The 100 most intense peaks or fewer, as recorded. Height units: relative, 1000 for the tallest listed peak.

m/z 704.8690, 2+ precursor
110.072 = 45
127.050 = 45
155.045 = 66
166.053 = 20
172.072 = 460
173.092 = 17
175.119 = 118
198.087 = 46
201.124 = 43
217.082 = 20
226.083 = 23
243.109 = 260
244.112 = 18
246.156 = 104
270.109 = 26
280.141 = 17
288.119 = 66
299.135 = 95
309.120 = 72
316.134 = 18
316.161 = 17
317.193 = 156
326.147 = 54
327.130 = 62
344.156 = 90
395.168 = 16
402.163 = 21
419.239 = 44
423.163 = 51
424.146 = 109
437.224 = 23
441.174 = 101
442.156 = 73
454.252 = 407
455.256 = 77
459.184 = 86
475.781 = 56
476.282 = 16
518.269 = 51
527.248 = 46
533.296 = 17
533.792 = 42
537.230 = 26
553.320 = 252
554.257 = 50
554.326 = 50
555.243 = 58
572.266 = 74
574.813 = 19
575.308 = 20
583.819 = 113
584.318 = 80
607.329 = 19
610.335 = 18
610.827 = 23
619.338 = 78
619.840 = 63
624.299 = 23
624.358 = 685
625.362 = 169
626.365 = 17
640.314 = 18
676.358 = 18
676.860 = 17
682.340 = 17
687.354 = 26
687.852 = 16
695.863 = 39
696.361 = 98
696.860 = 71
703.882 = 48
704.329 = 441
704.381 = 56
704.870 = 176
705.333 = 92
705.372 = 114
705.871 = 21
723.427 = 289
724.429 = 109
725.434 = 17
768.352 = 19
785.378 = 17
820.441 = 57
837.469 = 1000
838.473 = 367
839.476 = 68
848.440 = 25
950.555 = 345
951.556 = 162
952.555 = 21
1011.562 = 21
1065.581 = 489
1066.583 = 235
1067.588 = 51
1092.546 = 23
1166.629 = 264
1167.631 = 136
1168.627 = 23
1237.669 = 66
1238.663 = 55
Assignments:
mz,ion
110.072,imm(H)
155.045,b2-NH3
172.072,b2
173.092,internal-AT
175.119,y1
217.082,internal-TD
226.083,b3-NH3
243.109,b3
244.112,b3 iso1
246.156,y2
270.109,internal-ATD-H2O
280.141,internal-HAA
288.119,internal-ATD
316.161,a4
317.193,y3
326.147,b4-H2O
327.130,b4-NH3
344.156,b4
402.163,internal-NATD
419.239,y8++
437.224,y4-NH3
441.174,b5-H2O
442.156,b5-NH3
454.252,y4
455.256,y4 iso1
459.184,b5
475.781,y9++
476.282,y9++ iso1
533.296,y10++
553.320,y5
554.257,b6-H2O
554.326,y5 iso1
555.243,b6-NH3
572.266,b6
574.813,y11-H2O++
575.308,y11-NH3++
583.819,y11++
584.318,y11++ iso1
607.329,y6-NH3
610.335,y12-H2O++
610.827,y12-NH3++
619.338,y12++
619.840,y12++ iso1
624.358,y6
625.362,y6 iso1
626.365,y6 iso2
676.358,y13++
676.860,y13++ iso1
695.863,p-H2O++
696.361,p-NH3++
696.860,p-NH3++ iso1
704.870,p++
705.372,p++ iso1
705.871,p++ iso2
723.427,y7
724.429,y7 iso1
725.434,y7 iso2
768.352,b8-NH3
785.378,b8
820.441,y8-NH3
837.469,y8
838.473,y8 iso1
839.476,y8 iso2
950.555,y9
951.556,y9 iso1
952.555,y9 iso2
1065.581,y10
1066.583,y10 iso1
1067.588,y10 iso2
1092.546,b11
1166.629,y11
1167.631,y11 iso1
1168.627,y11 iso2
1237.669,y12
1238.663,y12 iso1
Peptide matches:
  GNATDINVAVHAAR (0.99)
Modifications: none
Error: +1.1 ppm
Share of listed intensity explained: 86%
Taxon: Cupriavidus necator
Order not shown by the fragments: none

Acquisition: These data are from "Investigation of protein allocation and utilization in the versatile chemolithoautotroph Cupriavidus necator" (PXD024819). Organism(s): Cupriavidus necator H16. Conditions of this sample: strain: H16 (DSM 428); genome: GCA_000009285.2; material: whole cells; setting: chemostat steady state; medium: minimal medium, ammonium limitation (fructose carbon source); dilution rate: 0.25 per hour. The protease here was trypsin. Acquisition details: instrument Q Exactive HF, fragmentation HCD.